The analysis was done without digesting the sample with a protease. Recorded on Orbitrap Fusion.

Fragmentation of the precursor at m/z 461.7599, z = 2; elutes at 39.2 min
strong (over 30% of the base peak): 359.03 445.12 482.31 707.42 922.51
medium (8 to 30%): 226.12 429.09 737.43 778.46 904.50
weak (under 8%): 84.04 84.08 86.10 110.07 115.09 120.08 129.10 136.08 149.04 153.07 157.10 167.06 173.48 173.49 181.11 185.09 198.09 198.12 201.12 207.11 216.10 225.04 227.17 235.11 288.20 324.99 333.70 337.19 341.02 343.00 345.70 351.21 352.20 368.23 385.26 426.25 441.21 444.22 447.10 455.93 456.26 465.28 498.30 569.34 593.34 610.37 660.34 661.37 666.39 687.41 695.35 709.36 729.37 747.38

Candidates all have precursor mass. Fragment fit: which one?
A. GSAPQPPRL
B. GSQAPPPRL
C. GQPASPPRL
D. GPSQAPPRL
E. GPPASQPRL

A, i.e. GSAPQPPRL. A count of matched b and y ions gives 8 for A, 5 for B, 6 for C, 4 for D and 2 for E.

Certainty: 0.99
Marked peaks:
84.04,imm Q-NH3
86.10,imm L/I
198.09,b3-H2O
216.10,b3
288.20,y2
345.70,y6-NH3 2+
351.21,internal-PPR
368.23,y3-NH3
385.26,y3
441.21,b5
465.28,y4-NH3
482.31,y4
593.34,y5-NH3
610.37,y5
707.42,y6
778.46,y7
922.51,parent